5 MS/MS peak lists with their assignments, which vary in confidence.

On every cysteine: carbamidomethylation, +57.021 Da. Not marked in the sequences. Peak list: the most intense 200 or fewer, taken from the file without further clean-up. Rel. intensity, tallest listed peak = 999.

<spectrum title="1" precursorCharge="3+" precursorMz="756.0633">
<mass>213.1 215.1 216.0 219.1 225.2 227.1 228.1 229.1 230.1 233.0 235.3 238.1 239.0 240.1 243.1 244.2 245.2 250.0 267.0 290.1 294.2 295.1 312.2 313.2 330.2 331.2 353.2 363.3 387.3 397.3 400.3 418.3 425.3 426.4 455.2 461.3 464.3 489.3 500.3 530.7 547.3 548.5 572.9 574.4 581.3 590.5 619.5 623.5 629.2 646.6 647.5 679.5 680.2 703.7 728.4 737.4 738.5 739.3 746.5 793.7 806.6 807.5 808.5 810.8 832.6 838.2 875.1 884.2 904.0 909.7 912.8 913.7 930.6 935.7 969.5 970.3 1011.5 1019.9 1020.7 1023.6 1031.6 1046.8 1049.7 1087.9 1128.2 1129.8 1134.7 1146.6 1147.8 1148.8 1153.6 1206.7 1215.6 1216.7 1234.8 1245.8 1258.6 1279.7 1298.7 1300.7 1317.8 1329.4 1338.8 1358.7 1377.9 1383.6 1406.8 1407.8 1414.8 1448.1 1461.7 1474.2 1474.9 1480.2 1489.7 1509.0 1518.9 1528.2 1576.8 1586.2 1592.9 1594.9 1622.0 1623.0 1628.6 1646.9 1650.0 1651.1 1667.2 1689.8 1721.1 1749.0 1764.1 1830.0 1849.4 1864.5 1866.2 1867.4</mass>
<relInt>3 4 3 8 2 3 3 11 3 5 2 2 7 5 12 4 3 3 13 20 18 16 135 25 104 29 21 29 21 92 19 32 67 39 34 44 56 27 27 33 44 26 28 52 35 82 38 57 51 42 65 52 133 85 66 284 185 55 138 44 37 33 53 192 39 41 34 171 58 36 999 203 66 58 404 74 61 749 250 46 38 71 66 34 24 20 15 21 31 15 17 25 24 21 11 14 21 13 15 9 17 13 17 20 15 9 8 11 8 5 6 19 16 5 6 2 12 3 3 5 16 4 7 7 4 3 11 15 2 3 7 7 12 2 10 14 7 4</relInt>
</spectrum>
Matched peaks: y2 +DR (290.1); y3 +K (418.3); y4 +E (547.3); y6^2+ +FV (397.3); y8 +DD (1023.6); y9^2+ +R (590.5); y11^2+ +LL (703.7); y13^2+ +VD (810.8); y14^2+ +F (884.2); y15^2+ +G (912.8); y16^2+ +L (969.5); y17^2+ +T (1019.9); b3 +DIT (330.2); b5 +LG (500.3); b6 +F (647.5); b7 +V (746.5); b10 +DLL (1087.9); b13^2+ +RDD (737.4); b18^2+ (1046.8); y9-18^2+ (581.3); b3-18 (312.2); b4-18 (425.3); b12^2+ or y17^3+ (680.2)
Shortlist:
* DITLGFVDLLRDDFVEKDR, probability 99%

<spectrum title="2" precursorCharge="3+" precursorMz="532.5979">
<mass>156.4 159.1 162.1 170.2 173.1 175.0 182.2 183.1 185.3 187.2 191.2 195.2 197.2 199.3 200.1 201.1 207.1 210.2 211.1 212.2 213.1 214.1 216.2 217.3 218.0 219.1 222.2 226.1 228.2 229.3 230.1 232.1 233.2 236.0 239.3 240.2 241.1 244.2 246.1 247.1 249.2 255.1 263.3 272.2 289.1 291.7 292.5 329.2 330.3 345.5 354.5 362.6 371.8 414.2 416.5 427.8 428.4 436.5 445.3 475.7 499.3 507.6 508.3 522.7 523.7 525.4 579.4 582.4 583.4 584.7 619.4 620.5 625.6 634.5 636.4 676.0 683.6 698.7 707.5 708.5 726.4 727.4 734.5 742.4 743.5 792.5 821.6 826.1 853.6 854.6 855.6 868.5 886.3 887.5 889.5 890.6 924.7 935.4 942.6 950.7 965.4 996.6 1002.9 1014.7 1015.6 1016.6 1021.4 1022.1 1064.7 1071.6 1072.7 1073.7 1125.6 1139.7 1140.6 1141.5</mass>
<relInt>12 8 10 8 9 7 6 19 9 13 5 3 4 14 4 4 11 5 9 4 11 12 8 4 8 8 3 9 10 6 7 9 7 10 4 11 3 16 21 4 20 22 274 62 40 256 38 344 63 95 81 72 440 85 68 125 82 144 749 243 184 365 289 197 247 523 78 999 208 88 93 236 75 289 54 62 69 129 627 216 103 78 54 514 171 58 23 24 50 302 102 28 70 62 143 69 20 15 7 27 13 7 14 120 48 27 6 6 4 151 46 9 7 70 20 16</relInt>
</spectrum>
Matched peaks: y2 +PR (272.2); y3 +G (329.2); y4 +V (428.4); y5 +P (525.4); y5^2+ (263.3); y6 +G (582.4); y6^2+ (291.7); y7 +C (742.4); y7^2+ (371.8); y8 +F (889.5); y8^2+ (445.3); y13^2+ (734.5); b5 (636.4); b6 +A (707.5); b6^2+ (354.5); b7 +F (854.6); b7^2+ (427.8); b8 +C (1014.7); b8^2+ (507.6); b9 +G (1071.6); b10^2+ +P (584.7); b11^2+ +V (634.5); b5-17 (619.4); y6 M+1 (583.4); b6 M+1 (708.5); y7 M+1 (743.5); b7 M+1 (855.6); y8 M+1 (890.6); b8 M+1 (1015.6); b9 M+1 (1072.7)
Shortlist:
* KYGWTAFCGPVGPR, probability 99%

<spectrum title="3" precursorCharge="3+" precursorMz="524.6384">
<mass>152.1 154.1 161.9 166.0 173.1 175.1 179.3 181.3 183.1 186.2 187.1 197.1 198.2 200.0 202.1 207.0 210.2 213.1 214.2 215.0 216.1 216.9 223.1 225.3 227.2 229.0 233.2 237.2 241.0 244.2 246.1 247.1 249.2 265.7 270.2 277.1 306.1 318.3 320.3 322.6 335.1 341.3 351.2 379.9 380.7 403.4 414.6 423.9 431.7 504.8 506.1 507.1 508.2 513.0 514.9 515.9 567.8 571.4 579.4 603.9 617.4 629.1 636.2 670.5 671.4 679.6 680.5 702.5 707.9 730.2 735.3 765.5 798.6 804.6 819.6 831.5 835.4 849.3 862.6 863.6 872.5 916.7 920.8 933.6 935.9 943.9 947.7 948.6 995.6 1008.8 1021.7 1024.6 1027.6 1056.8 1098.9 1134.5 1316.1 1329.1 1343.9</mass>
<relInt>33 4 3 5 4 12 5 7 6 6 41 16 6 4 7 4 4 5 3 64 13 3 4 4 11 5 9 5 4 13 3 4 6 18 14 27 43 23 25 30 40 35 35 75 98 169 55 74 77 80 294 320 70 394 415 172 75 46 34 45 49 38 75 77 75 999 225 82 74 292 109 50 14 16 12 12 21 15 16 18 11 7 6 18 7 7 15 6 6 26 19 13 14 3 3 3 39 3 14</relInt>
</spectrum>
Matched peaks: y4 (403.4); y10^2+ (514.9); y11^2+ +L (571.4); y12^2+ +E (636.2); y13^2+ +S (679.6); y14^2+ +T (730.2); b2 +IT (215.0); y10-18^2+ (506.1); y13-18^2+ (670.5); a2 (187.1)
Shortlist:
* ITSELVQGIIDAGKK, probability 80%
* none of these, probability 20%

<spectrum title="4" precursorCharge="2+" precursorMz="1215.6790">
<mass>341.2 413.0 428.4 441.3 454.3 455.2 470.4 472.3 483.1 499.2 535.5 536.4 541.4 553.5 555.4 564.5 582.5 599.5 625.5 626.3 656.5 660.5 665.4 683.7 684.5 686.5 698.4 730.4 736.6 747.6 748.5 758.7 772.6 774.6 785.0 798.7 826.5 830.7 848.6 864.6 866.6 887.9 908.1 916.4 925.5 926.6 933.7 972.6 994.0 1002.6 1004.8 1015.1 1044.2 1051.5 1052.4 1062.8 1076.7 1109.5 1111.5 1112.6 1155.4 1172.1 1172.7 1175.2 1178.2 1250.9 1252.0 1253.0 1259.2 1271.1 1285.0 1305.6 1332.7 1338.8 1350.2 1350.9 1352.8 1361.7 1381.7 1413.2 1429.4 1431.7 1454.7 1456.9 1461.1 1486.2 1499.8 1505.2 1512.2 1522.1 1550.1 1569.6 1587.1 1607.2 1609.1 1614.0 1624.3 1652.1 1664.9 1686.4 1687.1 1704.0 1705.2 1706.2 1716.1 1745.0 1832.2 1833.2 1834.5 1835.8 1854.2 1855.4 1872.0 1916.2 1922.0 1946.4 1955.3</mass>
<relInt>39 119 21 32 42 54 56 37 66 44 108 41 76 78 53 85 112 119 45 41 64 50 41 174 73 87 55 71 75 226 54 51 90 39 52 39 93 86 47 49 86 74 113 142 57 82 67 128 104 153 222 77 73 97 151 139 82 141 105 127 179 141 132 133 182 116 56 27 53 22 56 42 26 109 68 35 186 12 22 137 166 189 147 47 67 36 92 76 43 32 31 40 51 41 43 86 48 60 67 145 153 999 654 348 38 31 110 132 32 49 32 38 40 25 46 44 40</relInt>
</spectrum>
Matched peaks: y7 (747.6); y8 +T (848.6); y10 +GP (1002.6); y12 +TF (1250.9); y15 +TVV (1550.1); y17 +PG (1704.0); y18 +K (1832.2); y21^2+ +GVI (1051.5); b6 (599.5); b19 (1854.2); b20 +T (1955.3); y7-17 (730.4); b9-17 (864.6); y7 M+1 (748.5); y12 M+1 (1252.0); y17 M+1 (1705.2); y18 M+1 (1833.2); b19 M+1 (1855.4)
Shortlist:
* VETGVIKPGTVVTFGPTGLTTEVK, probability 90%

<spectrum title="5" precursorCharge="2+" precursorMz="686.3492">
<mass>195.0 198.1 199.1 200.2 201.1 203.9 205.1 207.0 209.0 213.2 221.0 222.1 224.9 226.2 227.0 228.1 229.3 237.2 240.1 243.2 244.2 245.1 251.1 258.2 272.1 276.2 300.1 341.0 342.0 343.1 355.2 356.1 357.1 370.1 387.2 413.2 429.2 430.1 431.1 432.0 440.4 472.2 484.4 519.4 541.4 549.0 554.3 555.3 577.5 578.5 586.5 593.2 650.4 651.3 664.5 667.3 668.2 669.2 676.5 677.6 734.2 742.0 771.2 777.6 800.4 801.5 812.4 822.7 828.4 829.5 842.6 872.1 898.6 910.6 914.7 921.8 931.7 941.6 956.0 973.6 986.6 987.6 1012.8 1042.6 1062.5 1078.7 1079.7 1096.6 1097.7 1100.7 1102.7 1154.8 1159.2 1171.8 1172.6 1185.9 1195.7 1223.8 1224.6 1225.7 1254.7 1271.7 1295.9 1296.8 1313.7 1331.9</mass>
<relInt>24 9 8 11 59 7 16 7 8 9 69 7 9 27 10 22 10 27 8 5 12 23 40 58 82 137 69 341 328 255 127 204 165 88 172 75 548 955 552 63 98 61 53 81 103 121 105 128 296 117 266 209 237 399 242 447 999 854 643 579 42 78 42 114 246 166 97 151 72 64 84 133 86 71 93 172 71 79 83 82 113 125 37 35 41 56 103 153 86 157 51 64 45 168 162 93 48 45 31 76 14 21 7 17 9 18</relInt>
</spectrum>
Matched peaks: y2 +EK (276.2); y4 +GW (519.4); y7 +LPA (800.4); y9 +GE (986.6); y10 +N (1100.7); y11 +A (1171.8); y11^2+ (586.5); b2 +SI (201.1); b3 +A (272.1); b10 (910.6); b11 +W (1096.6); b12 +E (1225.7); y2-18 (258.2); b6-18 (554.3); b6-17 (555.3); b7-18 (667.3); b11 M+1 (1097.7)
Shortlist:
* SIANGELPAGWEK, probability 90%

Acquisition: The sample is from Populus tremula x Populus alba. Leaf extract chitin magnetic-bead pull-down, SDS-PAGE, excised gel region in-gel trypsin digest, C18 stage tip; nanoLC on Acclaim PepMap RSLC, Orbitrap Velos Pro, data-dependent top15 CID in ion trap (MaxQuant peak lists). Enzymatic digestion was performed using trypsin. Measured on LTQ Orbitrap Velos. Fragment m/z values are accurate only to about 0.5.